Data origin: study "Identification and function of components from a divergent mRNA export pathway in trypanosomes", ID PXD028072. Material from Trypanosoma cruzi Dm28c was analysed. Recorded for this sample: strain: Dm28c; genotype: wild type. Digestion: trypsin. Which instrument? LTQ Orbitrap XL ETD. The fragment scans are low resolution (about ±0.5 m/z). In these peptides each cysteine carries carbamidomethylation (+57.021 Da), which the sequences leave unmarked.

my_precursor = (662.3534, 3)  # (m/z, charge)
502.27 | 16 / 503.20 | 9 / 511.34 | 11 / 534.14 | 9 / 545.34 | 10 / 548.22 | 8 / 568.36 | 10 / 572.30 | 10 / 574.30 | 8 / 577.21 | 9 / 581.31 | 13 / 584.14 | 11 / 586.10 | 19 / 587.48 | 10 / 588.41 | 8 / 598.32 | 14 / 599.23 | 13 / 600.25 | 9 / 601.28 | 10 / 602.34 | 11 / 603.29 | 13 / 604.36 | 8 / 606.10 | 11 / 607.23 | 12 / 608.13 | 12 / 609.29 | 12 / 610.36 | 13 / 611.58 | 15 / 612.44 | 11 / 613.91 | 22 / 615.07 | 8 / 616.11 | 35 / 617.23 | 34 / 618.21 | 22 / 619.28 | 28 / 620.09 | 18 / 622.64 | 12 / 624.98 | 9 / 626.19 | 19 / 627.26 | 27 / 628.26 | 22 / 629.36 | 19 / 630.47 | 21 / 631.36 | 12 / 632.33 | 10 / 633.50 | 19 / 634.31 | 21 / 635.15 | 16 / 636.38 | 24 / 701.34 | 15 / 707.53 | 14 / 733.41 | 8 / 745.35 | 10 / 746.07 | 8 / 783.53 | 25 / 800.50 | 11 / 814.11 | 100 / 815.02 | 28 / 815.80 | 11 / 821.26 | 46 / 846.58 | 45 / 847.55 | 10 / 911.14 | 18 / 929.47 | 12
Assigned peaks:
502.27  y(4)
630.47  y(5) +K
701.34  y(6) +A
800.50  y(7) +V
929.47  y(8) +E
636.38  y(11)++ +TKL
814.11  y(14)++ +PEE
846.58  b(15)-H2O++
631.36  y(5) 13C
Peptide matches:
- ETKPEETKLEVAKPEEK - 99%
Modified residues: none | Elemental formula: C86H145N21O32 | Monoisotopic mass: 1984.0365 Da | Share of listed intensity explained: 24% | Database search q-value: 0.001 | Organism: Trypanosoma cruzi